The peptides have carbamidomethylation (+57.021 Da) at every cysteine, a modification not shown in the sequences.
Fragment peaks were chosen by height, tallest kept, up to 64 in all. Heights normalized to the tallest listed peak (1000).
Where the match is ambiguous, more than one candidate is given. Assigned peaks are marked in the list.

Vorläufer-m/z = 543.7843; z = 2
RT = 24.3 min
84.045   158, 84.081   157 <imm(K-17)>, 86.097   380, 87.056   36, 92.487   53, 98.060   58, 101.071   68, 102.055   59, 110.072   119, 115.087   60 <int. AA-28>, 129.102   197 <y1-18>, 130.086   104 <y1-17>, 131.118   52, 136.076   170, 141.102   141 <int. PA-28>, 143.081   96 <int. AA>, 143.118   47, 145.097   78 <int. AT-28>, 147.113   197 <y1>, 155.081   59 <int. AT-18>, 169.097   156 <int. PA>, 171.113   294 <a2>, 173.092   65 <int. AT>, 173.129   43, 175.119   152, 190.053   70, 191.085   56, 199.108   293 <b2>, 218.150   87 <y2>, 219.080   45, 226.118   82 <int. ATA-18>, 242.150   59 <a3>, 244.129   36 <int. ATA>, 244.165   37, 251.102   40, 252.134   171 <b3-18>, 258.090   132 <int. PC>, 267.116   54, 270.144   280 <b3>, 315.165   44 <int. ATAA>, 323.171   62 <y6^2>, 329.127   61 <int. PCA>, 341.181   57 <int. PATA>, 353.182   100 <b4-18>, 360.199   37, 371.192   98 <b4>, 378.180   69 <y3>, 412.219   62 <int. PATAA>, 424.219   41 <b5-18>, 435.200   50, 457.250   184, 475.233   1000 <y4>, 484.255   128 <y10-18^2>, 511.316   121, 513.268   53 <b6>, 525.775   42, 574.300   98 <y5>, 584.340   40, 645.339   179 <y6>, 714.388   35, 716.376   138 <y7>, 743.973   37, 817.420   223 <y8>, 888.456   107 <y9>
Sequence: TPATAAVPCAK
Confidence: very high
Also possible: none close
PTMs: only the fixed ones
Elemental formula: C46H79N13O15S
Calculated mass: 1085.5539 Da
Mass error: +0.1 ppm
Explained intensity: 70%
Source protein: Eukaryotic translation elongation factor 1 delta a (guanine nucleotide exchange protein) (eef1da, A0A671VHR0)
Residues: 329-339
Neutral mass: 1085.554 Da

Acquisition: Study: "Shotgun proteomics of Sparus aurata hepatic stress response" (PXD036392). Origin (species): Sparus aurata. Conditions of this sample: material: liver; trial: overcrowding; time: 54 days. Protease: trypsin. Instrument of acquisition: Q Exactive.